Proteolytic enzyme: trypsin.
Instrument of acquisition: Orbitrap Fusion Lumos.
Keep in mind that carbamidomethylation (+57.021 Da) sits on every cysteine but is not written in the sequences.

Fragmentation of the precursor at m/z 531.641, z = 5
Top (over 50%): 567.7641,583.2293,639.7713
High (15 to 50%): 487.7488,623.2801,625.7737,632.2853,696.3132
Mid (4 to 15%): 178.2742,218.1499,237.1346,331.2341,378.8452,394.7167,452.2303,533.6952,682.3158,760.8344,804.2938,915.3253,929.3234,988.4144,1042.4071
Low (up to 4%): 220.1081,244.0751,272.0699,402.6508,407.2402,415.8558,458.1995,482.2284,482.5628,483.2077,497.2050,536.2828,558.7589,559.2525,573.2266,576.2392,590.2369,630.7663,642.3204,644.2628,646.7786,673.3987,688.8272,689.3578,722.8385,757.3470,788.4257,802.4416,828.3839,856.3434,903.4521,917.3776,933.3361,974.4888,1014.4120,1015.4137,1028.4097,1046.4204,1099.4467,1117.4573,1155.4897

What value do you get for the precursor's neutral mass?
2653.169 Da; that is (m/z − 1.00728) times 5.

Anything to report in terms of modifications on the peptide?
Reportable modification: yes; acetylation on K3.

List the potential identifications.
VHK[Acetyl]ECCHGDLLECADDRADLAK
Assignment confidence: fairly high, 85%
Other contenders: -

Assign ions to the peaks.
y(2) (218.1499), b(2) (237.1346), y(3) (331.2341), y(10)+++ (378.8452), y(7)++ (394.7167), b(3) (407.2402), y(8)++ (452.2303), internal ADDR (458.1995), y(9)++ (487.7488), b(7)++ (497.2050), b(4) (536.2828), y(10)-H2O++ (558.7589), y(10)-NH3++ (559.2525), y(10)++ (567.7641), b(9)++ (583.2293), y(11)-H2O++ (623.2801), b(10)-H2O++ (630.7663), y(11)++ (632.2853), b(10)++ (639.7713), y(6) (673.3987), y(12)++ (688.8272), b(5) (696.3132), b(12)++ (760.8344), y(7) (788.4257), b(6) (856.3434), y(8) (903.4521), y(9) (974.4888)

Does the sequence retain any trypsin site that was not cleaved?
1 (after R17).